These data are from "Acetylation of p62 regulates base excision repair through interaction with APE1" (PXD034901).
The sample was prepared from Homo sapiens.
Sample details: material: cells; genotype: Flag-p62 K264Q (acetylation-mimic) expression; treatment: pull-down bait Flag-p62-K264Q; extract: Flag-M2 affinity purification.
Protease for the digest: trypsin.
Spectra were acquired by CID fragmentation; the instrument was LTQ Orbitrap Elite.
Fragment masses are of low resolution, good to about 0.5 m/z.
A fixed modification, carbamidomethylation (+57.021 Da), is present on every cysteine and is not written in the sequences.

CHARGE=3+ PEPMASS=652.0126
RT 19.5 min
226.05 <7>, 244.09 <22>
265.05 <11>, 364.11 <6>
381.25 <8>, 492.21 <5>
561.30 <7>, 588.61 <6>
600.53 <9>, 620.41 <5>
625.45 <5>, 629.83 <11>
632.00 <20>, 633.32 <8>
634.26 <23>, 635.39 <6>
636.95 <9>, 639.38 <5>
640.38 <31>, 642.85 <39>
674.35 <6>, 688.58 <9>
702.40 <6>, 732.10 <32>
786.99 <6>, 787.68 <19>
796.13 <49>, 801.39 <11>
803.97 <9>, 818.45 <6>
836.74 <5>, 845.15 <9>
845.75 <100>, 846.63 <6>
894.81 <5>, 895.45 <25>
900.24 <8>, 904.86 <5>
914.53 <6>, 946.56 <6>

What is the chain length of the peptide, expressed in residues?
The peptide is 17 residues long.

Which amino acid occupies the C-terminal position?
Residue: lysine (K).

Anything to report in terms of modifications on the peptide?
Yes, it has formylation on the N-terminus.

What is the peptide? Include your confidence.
(fo)-HVVQSISTQQEKETIAK
Estimated confidence: probable, 85%
Also possible: something else - outside chance, 15%

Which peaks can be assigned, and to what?
265.05  b2+
364.11  b3+
492.21  b4+
588.61  y10++
632.00  y11++
633.32  b11++
674.35  b6-H2O+
688.58  y12++ or b12-H2O++
732.10  y13++
786.99  y14-H2O++
796.13  y14++
801.39  y7-NH3+
818.45  y7+
845.75  y15++
895.45  y16++ or b16-H2O++
946.56  y8+

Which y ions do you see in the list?
y7, y8, y10, y11, y13, y14 and y15.